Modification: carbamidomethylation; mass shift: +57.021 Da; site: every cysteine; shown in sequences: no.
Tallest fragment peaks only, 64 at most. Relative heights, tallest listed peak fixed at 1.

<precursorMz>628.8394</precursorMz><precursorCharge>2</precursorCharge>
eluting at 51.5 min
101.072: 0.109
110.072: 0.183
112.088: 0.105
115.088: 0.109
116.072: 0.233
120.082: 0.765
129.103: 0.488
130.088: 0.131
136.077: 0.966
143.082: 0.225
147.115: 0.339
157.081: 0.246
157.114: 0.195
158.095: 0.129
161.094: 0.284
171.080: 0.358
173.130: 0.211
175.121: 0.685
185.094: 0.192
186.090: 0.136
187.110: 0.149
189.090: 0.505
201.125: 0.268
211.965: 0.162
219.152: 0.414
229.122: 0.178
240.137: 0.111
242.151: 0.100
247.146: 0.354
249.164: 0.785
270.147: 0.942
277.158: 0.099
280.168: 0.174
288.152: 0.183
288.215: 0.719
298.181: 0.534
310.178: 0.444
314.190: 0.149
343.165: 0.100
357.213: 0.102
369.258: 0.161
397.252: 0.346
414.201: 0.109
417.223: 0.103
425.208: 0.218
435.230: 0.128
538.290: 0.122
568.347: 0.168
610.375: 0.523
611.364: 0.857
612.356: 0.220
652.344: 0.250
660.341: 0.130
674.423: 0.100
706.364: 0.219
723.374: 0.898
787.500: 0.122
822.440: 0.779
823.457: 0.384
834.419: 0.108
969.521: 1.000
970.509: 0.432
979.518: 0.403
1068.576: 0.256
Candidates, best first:
* STVFVANLDYK - 0.99
PTMs: none; Precursor mass error: +15.4 ppm; Matched intensity: 45%; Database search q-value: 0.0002; Taxon: Homo sapiens; Observed mass: 1255.664 Da; Specificity: one end was not made by the enzyme
Fragment assignments:
ion	m/z
y8	969.52
Y immonium	136.08
b3-H2O	270.15
y6	723.37
y7	822.44
F immonium	120.08
b2	189.09
y1-H2O	129.10
y2	310.18
b2-H2O	171.08
y1	147.12
a2	161.09
y9	1068.58
y5	652.34
y3	425.21
b3	288.15
y1-NH3	130.09
b4	435.23
y4	538.29
internal-ANLD	414.20
b4-H2O	417.22
internal-NLD	343.17

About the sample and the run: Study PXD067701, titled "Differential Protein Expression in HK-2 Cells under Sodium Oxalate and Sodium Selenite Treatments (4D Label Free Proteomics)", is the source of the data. Source species: Homo sapiens. Conditions of this sample: strain: HK-2; material: cells; treatment: sodium oxalate. Protease for the digest: trypsin. MS2 spectra: HCD, acquired on Q Exactive.